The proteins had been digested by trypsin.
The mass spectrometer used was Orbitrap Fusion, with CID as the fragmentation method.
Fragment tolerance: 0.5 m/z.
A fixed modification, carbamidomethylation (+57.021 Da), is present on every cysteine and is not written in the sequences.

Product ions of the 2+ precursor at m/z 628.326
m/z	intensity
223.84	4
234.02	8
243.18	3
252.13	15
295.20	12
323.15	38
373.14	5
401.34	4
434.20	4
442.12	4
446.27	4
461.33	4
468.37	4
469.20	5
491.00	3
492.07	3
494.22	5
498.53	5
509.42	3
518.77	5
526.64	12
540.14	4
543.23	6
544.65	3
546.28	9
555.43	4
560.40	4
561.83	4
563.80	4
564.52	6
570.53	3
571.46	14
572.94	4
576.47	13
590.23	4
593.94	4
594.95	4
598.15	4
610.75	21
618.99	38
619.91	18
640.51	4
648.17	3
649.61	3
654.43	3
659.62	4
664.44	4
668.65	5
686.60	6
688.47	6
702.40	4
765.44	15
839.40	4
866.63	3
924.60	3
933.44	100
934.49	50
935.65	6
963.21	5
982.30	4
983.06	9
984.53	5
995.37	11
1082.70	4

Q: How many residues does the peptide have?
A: A total of 13 residues.

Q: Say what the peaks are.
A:
- y9, 933.44
- y9 isotope, 934.49
- parent-H2O++, 618.99
- b4, 323.15
- b3, 252.13
- y7, 765.44
- y11++, 571.46
- a4, 295.20
- b3-H2O, 234.02

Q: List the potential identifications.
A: GGHAPAPAHGEVR (confident)

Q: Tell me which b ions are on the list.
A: b3 and b4.

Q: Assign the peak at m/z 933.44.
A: It is y9 at m/z 933.44: the last 9 residues (PAPAHGEVR), charge 1+.